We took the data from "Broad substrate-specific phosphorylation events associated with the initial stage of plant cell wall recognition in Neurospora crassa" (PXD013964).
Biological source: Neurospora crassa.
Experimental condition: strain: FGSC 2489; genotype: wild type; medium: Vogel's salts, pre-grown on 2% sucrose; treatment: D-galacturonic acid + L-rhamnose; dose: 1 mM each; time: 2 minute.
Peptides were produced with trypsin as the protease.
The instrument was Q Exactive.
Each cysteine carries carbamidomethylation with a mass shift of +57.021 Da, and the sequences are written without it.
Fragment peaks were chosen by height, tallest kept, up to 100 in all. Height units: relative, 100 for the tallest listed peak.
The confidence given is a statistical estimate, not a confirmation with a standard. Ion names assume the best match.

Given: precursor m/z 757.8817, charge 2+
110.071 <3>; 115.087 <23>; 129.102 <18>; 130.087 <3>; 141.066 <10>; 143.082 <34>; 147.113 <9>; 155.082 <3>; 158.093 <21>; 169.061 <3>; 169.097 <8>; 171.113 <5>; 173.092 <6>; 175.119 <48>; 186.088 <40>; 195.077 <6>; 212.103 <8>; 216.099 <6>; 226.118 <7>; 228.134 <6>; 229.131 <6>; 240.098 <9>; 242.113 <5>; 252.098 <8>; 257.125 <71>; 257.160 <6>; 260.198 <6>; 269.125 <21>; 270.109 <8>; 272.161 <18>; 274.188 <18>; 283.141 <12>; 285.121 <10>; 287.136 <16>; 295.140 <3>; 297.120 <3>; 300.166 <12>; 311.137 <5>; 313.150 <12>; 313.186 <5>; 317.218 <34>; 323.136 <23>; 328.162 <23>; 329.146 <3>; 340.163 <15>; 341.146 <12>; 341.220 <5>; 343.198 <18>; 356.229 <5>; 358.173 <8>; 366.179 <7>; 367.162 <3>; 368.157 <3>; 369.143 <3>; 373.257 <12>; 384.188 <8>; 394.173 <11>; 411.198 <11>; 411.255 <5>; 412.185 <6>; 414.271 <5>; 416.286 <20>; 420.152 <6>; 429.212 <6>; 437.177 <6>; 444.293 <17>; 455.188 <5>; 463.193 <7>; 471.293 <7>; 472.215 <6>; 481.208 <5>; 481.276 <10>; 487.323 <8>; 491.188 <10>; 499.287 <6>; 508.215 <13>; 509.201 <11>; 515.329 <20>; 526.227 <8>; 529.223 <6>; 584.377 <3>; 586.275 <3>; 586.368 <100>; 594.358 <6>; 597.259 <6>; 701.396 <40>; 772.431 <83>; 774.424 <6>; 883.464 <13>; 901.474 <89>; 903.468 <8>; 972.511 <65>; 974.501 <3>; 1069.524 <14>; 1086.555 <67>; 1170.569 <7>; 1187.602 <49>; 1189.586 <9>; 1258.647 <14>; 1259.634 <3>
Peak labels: y(6) = 586.37 | y(9) = 901.47 | y(8) = 772.43 | b(3) = 257.13 | y(11) = 1086.56 | y(10) = 972.51 | y(12) = 1187.60 | y(1) = 175.12 | y(7) = 701.40 | int AN = 186.09 | b(2) = 143.08 | a(2) = 115.09 | b(4) = 328.16 | int NAT-H2O = 269.13 | y(1)-NH3 = 158.09 | y(5) = 515.33 | y(2) = 274.19 | y(4) = 444.29 | int NAT = 287.14 | y(13) = 1258.65 | y(11)-NH3 = 1069.52 | y(9)-H2O = 883.46 | y(3) = 373.26 | a(4) = 300.17 | b(5)-H2O = 411.20 | b(3)-NH3 = 240.10 | b(6)-NH3 = 526.23 | int ANAT = 358.17 | y(12)-NH3 = 1170.57 | y(2)-NH3 = 257.16 | int AT = 173.09 | b(5) = 429.21 | int TN = 216.10 | b(5)-NH3 = 412.19 | a(3) = 229.13 | b(7)-NH3 = 597.26 | y(3)-NH3 = 356.23 | int AV = 171.11 | int AAVV = 341.22 | int AAAV = 313.19 | b(4)-NH3 = 311.14 | int ADAA = 329.15 | int AT-H2O = 155.08
Best hit: AANATNAEADAAAVVR - very strong
Modified residues: none
Molecular formula: C61H103N21O24
Monoisotopic mass: 1513.7485 Da
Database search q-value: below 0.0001
Protein's organism: Neurospora crassa
Neutral mass: 1513.749 Da